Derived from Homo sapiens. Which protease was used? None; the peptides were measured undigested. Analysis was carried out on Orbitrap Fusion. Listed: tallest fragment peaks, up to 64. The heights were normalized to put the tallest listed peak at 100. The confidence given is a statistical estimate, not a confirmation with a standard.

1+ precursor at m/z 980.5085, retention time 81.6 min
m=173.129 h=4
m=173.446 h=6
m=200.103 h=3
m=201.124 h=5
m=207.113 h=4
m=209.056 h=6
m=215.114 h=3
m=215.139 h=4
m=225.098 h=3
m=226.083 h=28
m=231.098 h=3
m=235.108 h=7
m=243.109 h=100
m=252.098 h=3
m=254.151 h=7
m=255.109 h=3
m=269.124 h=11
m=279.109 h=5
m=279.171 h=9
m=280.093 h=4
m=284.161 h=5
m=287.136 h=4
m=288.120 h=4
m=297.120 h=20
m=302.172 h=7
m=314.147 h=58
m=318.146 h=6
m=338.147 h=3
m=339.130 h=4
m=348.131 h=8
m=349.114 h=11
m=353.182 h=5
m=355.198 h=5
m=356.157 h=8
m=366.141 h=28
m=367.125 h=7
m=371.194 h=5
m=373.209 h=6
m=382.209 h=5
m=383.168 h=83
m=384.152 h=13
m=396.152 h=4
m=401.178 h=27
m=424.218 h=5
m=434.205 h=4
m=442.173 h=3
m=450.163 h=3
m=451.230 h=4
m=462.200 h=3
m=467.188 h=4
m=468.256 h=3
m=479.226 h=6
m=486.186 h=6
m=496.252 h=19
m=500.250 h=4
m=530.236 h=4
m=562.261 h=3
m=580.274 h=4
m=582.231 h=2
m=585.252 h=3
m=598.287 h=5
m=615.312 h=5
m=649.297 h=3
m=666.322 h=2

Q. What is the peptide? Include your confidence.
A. NQASITSFL (99%)

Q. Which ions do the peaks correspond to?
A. 173.129 [int(SI-CO)], 200.103 [int(QA)], 201.124 [int(SI)], 207.113 [int(SF-CO)], 215.114 [a2], 215.139 [int(IT)], 235.108 [int(SF)], 243.109 [b2], 269.124 [int(QAS-H2O)], 279.171 [y2], 284.161 [int(SIT-H2O)], 287.136 [int(QAS)], 302.172 [int(SIT)], 314.147 [b3], 373.209 [int(ASIT)], 383.168 [b4-H2O], 384.152 [b4-NH3], 401.178 [b4], 496.252 [b5-H2O], 598.287 [b6-NH3], 615.312 [b6]

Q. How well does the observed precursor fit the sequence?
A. The calculated m/z is 980.5047, so the error is +3.8 ppm.

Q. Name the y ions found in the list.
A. y2.

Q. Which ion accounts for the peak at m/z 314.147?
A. m/z: 314.147 | Ion: b3 | Description: the first 3 residues (NQA), charge 1+